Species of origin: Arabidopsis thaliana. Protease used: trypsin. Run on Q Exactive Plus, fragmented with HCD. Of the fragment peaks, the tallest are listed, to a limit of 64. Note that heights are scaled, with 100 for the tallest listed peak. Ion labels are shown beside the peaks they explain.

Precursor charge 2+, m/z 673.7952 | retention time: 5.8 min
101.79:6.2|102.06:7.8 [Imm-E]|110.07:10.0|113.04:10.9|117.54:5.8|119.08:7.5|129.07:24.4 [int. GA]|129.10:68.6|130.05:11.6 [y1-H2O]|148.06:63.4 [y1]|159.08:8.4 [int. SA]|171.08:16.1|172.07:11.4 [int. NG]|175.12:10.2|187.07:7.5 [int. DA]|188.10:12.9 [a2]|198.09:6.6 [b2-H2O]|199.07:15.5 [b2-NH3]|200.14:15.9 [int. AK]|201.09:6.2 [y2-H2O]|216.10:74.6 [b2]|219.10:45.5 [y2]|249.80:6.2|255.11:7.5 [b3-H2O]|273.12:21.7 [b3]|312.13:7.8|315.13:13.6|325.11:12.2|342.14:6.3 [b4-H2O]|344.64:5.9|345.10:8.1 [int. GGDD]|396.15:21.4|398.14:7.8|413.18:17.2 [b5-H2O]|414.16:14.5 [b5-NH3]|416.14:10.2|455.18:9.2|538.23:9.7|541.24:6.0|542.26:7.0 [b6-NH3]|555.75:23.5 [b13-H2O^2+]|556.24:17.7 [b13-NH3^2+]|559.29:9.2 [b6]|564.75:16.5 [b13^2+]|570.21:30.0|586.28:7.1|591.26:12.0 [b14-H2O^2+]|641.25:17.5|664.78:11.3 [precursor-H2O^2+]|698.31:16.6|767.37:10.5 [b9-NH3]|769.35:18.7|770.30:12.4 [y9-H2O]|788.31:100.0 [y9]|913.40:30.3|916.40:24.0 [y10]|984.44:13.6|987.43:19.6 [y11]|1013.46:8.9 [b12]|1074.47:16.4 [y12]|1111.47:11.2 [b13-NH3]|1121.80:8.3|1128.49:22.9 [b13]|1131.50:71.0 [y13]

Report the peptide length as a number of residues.
15 amino acid residues.

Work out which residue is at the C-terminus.
The residue is glutamate (E).

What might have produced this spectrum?
* TNGSAKPGAGGDDAE | almost certain, 99%